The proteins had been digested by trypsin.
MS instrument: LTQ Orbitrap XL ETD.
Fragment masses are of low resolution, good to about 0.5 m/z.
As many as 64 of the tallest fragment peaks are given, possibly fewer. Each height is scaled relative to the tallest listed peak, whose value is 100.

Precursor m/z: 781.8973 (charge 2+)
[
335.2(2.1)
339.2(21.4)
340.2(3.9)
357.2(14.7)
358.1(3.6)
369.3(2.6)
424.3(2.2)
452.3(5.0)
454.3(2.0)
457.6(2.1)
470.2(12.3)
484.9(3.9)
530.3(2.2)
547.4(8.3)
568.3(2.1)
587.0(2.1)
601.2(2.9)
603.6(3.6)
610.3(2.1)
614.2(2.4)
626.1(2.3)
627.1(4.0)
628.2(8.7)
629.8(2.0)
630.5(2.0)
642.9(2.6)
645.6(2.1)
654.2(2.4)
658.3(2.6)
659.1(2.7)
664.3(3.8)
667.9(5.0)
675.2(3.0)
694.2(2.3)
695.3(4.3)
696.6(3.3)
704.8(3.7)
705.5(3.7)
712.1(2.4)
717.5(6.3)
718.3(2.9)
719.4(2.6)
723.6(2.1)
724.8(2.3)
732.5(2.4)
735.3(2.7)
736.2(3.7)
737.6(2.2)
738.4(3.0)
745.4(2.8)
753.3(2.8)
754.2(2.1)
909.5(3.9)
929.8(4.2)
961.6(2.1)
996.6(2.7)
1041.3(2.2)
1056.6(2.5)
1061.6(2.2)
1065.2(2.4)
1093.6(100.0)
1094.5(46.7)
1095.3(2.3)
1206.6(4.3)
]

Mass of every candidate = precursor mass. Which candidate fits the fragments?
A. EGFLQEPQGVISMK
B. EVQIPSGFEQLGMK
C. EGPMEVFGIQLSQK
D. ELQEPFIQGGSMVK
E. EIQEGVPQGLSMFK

EVQIPSGFEQLGMK (B).

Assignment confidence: high, 99%
Fragment annotation:
m/z 335.2: y3
m/z 339.2: b3-18
m/z 357.2: b3
m/z 358.1: b3 M+1
m/z 452.3: b4-18
m/z 470.2: b4
m/z 547.4: y10(2+)
m/z 909.5: y8
m/z 996.6: y9
m/z 1093.6: y10
m/z 1094.5: y10 M+1
m/z 1206.6: y11